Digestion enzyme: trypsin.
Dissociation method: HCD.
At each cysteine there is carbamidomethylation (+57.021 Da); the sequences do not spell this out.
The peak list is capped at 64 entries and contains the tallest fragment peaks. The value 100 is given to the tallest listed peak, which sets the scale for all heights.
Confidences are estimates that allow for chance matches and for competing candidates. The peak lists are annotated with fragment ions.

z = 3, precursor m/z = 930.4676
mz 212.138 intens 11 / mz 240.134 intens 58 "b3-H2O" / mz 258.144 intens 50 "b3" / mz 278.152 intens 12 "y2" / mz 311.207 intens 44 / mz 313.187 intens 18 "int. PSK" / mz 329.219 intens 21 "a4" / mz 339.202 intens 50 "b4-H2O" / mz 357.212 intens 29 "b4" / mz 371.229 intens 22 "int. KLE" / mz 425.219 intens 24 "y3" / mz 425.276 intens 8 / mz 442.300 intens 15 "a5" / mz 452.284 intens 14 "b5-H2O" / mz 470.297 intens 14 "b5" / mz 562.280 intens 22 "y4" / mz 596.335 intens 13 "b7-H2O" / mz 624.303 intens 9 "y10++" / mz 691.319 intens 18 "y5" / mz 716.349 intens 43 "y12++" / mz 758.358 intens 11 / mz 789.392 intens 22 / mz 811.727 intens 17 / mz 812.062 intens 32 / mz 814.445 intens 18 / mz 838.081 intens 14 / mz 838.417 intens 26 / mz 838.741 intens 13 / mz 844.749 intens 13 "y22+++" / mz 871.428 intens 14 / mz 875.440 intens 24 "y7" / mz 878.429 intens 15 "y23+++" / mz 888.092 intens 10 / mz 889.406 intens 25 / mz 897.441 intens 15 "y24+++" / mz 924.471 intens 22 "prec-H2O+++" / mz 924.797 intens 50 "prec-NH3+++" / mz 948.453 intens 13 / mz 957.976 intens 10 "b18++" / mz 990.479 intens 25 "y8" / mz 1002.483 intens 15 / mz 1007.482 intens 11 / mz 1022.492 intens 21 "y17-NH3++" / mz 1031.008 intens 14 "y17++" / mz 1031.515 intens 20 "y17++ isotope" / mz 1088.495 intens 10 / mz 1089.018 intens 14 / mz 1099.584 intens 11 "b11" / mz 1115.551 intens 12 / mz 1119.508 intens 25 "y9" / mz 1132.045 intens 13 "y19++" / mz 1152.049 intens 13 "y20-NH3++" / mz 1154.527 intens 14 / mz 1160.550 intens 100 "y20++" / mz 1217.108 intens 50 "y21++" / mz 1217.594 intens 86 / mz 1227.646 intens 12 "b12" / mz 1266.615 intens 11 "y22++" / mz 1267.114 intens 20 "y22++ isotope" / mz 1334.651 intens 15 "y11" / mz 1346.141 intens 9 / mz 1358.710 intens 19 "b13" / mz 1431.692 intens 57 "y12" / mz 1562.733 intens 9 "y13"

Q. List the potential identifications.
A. VGTVIGSN(deam)KLEQMPSKEDAIEHFMK - good